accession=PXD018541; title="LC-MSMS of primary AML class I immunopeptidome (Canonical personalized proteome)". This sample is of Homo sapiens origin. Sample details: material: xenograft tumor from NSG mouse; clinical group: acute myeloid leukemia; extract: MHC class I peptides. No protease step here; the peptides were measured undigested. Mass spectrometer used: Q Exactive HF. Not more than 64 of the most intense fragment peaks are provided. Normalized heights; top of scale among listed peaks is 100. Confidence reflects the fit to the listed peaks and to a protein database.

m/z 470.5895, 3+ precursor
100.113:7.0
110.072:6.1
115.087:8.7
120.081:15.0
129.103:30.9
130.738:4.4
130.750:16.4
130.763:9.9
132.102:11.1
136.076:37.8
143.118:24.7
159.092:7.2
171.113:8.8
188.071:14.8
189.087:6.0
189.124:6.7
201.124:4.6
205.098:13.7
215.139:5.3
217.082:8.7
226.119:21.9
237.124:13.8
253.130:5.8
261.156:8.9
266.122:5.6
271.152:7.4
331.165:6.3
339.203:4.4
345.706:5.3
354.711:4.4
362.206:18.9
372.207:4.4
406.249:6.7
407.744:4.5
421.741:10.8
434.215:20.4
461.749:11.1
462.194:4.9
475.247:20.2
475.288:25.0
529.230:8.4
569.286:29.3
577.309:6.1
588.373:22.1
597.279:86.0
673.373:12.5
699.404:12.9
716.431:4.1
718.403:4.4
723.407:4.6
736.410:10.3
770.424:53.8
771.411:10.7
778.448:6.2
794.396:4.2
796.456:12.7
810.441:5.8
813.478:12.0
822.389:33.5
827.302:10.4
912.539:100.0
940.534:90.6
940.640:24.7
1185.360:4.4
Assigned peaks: 261.16: y2, 362.21: y3, 475.29: y4, 588.37: y5, 716.43: y6, 813.48: y7, 271.15: b2, 434.22: b3, 597.28: b4, 822.39: b6, 129.10: y1-H2O, 699.40: y6-NH3, 796.46: y7-NH3, 569.29: a4, 794.40: a6, 339.20: internal PQI, 136.08: Imm-Y
Candidates, best first:
  NRYYPQILTNK (confidence 99%)
Theoretical neutral mass: 1408.7463 Da
Error: +0.3 ppm
Matched intensity: 36%
Source protein: Caspase recruitment domain-containing protein 19 (CARD19, Q96LW7)
Organism: Homo sapiens
Observed mass: 1408.747 Da